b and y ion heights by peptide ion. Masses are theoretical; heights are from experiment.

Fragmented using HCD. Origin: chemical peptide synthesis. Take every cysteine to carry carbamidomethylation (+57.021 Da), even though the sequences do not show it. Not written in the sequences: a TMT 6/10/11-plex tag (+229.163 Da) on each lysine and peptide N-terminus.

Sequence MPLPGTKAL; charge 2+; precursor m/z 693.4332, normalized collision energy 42
* 361.211 : 869 = b(1)
* 408.263 : 130 = y(6) 2+
* 458.263 : 230 = b(2)
* 560.397 : 140 = y(3)
* 571.348 : 290 = b(3)
* 592.367 : 40 = b(7) 2+
* 627.886 : 30 = b(8) 2+
* 661.445 : 90 = y(4)
* 718.466 : 120 = y(5)
* 725.422 : 20 = b(5)
* 815.519 : 999 = y(6)
* 826.469 : 10 = b(6)
* 928.603 : 70 = y(7)
* 1025.656 : 240 = y(8)

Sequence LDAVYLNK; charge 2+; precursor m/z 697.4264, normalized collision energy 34
* 343.254 : 370 = b(1)
* 376.276 : 320 = y(1)
* 458.281 : 999 = b(2)
* 490.319 : 400 = y(2)
* 529.318 : 470 = b(3)
* 603.403 : 340 = y(3)
* 628.387 : 599 = b(4)
* 766.466 : 559 = y(4)
* 791.450 : 360 = b(5)
* 865.534 : 190 = y(5)
* 904.534 : 210 = b(6)
* 936.572 : 400 = y(6)
* 1018.577 : 100 = b(7)
* 1051.599 : 250 = y(7)

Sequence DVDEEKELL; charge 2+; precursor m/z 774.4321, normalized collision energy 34
* 132.102 : 20 = y(1)
* 345.197 : 869 = b(1)
* 444.266 : 200 = b(2)
* 559.292 : 809 = b(3)
* 587.821 : 320 = b(6) 2+
* 652.343 : 999 = b(7) 2+
* 688.335 : 240 = b(4)
* 708.885 : 529 = b(8) 2+
* 731.486 : 210 = y(4)
* 817.378 : 260 = b(5)
* 989.572 : 260 = y(6)
* 1104.599 : 120 = y(7)
* 1203.667 : 140 = y(8)

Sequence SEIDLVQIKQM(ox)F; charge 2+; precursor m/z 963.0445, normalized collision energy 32
* 317.202 : 130 = b(1)
* 441.180 : 10 = y(3)
* 446.245 : 420 = b(2)
* 559.329 : 240 = b(3)
* 674.356 : 999 = b(4)
* 742.958 : 549 = b(9) 2+
* 787.440 : 410 = b(5)
* 806.987 : 549 = b(10) 2+
* 880.505 : 130 = b(11) 2+
* 886.508 : 480 = b(6)
* 911.522 : 90 = y(5)
* 1014.567 : 330 = b(7)
* 1039.581 : 140 = y(6)
* 1127.651 : 190 = b(8)
* 1138.649 : 70 = y(7)
* 1251.733 : 110 = y(8)
* 1366.760 : 50 = y(9)
* 1479.844 : 20 = y(10)
* 1484.909 : 30 = b(9)

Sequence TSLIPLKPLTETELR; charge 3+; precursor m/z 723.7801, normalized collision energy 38
* 175.119 : 455 = y(1)
* 288.203 : 911 = y(2)
* 331.218 : 206 = b(1)
* 417.246 : 44 = y(3)
* 418.250 : 294 = b(2)
* 518.293 : 220 = y(4)
* 531.334 : 838 = b(3)
* 606.410 : 999 = b(7) 2+
* 644.418 : 896 = b(4)
* 647.336 : 44 = y(5)
* 658.393 : 132 = y(9) 2+
* 711.478 : 103 = b(9) 2+
* 714.935 : 15 = y(10) 2+
* 741.471 : 59 = b(5)
* 748.384 : 88 = y(6)
* 762.002 : 59 = b(10) 2+
* 763.461 : 661 = y(11) 2+
* 820.003 : 88 = y(12) 2+
* 826.524 : 132 = b(11) 2+
* 854.555 : 59 = b(6)
* 861.468 : 29 = y(7)
* 876.545 : 29 = y(13) 2+
* 877.047 : 88 = b(12) 2+
* 920.061 : 88 = y(14) 2+
* 941.569 : 220 = b(13) 2+
* 958.520 : 573 = y(8)
* 998.111 : 59 = b(14) 2+
* 1315.778 : 29 = y(9)
* 1525.915 : 118 = y(11)

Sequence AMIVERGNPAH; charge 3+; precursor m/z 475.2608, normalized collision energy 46
* 156.077 : 999 = y(1)
* 227.114 : 40 = y(2)
* 301.207 : 210 = b(1)
* 324.167 : 40 = y(3)
* 432.248 : 340 = b(2)
* 465.276 : 110 = b(6) 2+
* 493.786 : 60 = b(7) 2+
* 545.332 : 270 = b(3)
* 550.808 : 310 = b(8) 2+
* 599.334 : 60 = b(9) 2+
* 644.400 : 120 = b(4)
* 773.443 : 70 = b(5)
* 1100.608 : 10 = b(8)

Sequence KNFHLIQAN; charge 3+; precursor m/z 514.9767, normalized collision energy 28
* 133.061 : 329 = y(1)
* 204.098 : 193 = y(2)
* 294.218 : 11 = b(1) 2+
* 332.156 : 125 = y(3)
* 424.773 : 57 = b(3) 2+
* 445.241 : 23 = y(4)
* 493.303 : 931 = b(4) 2+
* 549.845 : 976 = b(5) 2+
* 606.387 : 999 = b(6) 2+
* 670.416 : 488 = b(7) 2+
* 705.935 : 170 = b(8) 2+

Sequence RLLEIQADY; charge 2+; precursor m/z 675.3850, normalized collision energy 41
* 182.081 : 260 = y(1)
* 297.108 : 130 = y(2)
* 371.245 : 999 = b(4) 2+
* 386.271 : 140 = b(1)
* 427.787 : 180 = b(5) 2+
* 491.816 : 599 = b(6) 2+
* 499.355 : 50 = b(2)
* 527.335 : 80 = b(7) 2+
* 584.848 : 280 = b(8) 2+
* 612.439 : 100 = b(3)
* 741.482 : 839 = b(4)
* 854.566 : 280 = b(5)
* 982.625 : 190 = b(6)
* 1168.689 : 60 = b(8)

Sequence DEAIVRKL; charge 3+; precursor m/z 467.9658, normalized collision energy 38
* 132.102 : 270 = y(1)
* 323.234 : 40 = y(3) 2+
* 345.197 : 270 = b(1)
* 372.768 : 50 = y(4) 2+
* 429.310 : 40 = y(5) 2+
* 457.269 : 160 = b(6) 2+
* 464.829 : 400 = y(6) 2+
* 474.240 : 500 = b(2)
* 489.360 : 460 = y(2)
* 529.350 : 589 = y(7) 2+
* 545.277 : 999 = b(3)
* 658.361 : 519 = b(4)
* 757.429 : 90 = b(5)
* 913.530 : 20 = b(6)

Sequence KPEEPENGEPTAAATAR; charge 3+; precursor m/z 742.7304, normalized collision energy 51
* 175.119 : 999 = y(1)
* 246.156 : 240 = y(2)
* 294.218 : 260 = b(1) 2+
* 331.185 : 30 = y(7) 2+
* 342.744 : 50 = b(2) 2+
* 347.204 : 130 = y(3)
* 407.265 : 599 = b(3) 2+
* 418.241 : 180 = y(4)
* 471.787 : 440 = b(4) 2+
* 489.278 : 210 = y(5)
* 520.313 : 200 = b(5) 2+
* 560.315 : 330 = y(6)
* 584.834 : 210 = b(6) 2+
* 587.428 : 779 = b(1)
* 641.856 : 140 = b(7) 2+
* 661.363 : 290 = y(7)
* 670.367 : 170 = b(8) 2+
* 684.481 : 20 = b(2)
* 734.888 : 70 = b(9) 2+
* 758.416 : 709 = y(8)
* 813.523 : 120 = b(3)
* 869.457 : 30 = b(12) 2+
* 887.458 : 30 = y(9)
* 942.566 : 100 = b(4)
* 944.480 : 60 = y(10)
* 1058.522 : 50 = y(11)
* 1168.661 : 20 = b(6)
* 1187.565 : 20 = y(12)
* 1284.618 : 40 = y(13)

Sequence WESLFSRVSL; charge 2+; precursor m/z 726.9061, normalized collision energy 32
* 416.250 : 500 = b(1)
* 545.292 : 500 = b(2)
* 568.309 : 999 = b(7) 2+
* 745.408 : 500 = b(4)
* 908.520 : 500 = y(8)

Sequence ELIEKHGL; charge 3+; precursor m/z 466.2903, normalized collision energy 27
* 132.102 : 20 = y(1)
* 189.123 : 80 = y(2)
* 326.182 : 150 = y(3)
* 342.224 : 100 = y(4) 2+
* 359.213 : 20 = b(1)
* 406.745 : 30 = y(5) 2+
* 463.287 : 10 = y(6) 2+
* 472.297 : 80 = b(2)
* 519.829 : 20 = y(7) 2+
* 536.344 : 999 = b(5) 2+
* 585.381 : 60 = b(3)
* 604.874 : 250 = b(6) 2+
* 633.385 : 20 = b(7) 2+
* 683.440 : 20 = y(4)
* 714.424 : 80 = b(4)
* 812.483 : 20 = y(5)

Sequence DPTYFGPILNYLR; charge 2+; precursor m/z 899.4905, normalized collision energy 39
* 175.119 : 230 = y(1)
* 288.203 : 40 = y(2)
* 345.197 : 999 = b(1)
* 442.250 : 40 = b(2)
* 451.266 : 40 = y(3)
* 543.298 : 120 = b(3)
* 565.309 : 30 = y(4)
* 706.361 : 160 = b(4)
* 853.429 : 110 = b(5)
* 888.530 : 90 = y(7)
* 910.451 : 270 = b(6)
* 945.552 : 170 = y(8)
* 1007.504 : 30 = b(7)
* 1092.620 : 170 = y(9)
* 1120.588 : 80 = b(8)
* 1233.672 : 30 = b(9)
* 1255.683 : 100 = y(10)
* 1347.715 : 30 = b(10)
* 1356.731 : 50 = y(11)
* 1453.784 : 649 = y(12)
* 1510.778 : 10 = b(11)

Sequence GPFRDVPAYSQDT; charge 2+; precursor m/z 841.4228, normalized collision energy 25
* 235.092 : 10 = y(2)
* 287.192 : 20 = b(1)
* 363.151 : 20 = y(3)
* 450.183 : 30 = y(4)
* 451.258 : 10 = b(6) 2+
* 499.785 : 10 = b(7) 2+
* 535.303 : 40 = b(8) 2+
* 613.246 : 20 = y(5)
* 616.835 : 100 = b(9) 2+
* 660.351 : 60 = b(10) 2+
* 687.414 : 10 = b(4)
* 724.380 : 200 = b(11) 2+
* 781.336 : 150 = y(7)
* 781.894 : 999 = b(12) 2+
* 802.441 : 170 = b(5)
* 880.405 : 110 = y(8)
* 901.509 : 150 = b(6)
* 1069.599 : 40 = b(8)
* 1232.662 : 50 = b(9)
* 1319.695 : 20 = b(10)
* 1395.654 : 20 = y(12)